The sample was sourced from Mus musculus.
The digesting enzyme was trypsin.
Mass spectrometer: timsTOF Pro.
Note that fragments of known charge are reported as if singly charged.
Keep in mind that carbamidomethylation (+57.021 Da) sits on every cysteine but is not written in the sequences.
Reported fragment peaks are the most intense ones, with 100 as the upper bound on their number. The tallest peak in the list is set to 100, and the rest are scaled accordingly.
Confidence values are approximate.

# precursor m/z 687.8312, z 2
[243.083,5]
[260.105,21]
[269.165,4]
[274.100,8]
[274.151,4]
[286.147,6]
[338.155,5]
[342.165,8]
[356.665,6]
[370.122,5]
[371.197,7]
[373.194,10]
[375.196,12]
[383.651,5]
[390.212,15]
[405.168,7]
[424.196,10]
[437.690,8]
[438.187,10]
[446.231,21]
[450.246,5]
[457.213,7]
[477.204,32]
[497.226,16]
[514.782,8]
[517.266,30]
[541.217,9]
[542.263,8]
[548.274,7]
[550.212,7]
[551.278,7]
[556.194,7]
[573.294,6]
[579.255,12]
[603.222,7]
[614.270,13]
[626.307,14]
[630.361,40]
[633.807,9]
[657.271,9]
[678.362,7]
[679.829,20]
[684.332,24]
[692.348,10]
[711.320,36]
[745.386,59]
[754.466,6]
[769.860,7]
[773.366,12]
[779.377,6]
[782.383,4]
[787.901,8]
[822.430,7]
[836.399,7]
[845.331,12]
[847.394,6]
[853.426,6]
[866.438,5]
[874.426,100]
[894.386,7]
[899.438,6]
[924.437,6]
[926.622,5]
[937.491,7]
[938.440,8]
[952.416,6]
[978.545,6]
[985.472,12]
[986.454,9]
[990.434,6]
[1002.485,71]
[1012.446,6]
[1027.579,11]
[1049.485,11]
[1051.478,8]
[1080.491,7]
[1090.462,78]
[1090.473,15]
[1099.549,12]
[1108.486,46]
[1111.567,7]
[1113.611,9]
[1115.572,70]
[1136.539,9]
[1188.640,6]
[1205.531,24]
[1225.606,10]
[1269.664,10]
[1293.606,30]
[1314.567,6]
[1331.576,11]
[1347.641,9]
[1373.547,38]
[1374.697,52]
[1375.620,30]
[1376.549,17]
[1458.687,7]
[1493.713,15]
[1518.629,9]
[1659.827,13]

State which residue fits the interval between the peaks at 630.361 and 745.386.
A difference of 115.025 is observed; it matches aspartate (D), residue mass 115.027.

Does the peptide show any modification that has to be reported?
None to report.

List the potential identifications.
MQLQEDLAAAER
ID confidence: 0.90

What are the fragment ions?
y(8): 874.43
y(9): 1002.49
y(10): 1115.57
y(7): 745.39
y(6): 630.36
y(5): 517.27
b(2): 260.11
y(4): 446.23
y(3): 375.20
y(9)-17: 985.47
y(11)-18: 1225.61
b(3): 373.19
y(2)-18: 286.15
b(2)-17: 243.08

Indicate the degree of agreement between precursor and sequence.
That is an error of -9.5 ppm, since the calculated m/z is 687.8377.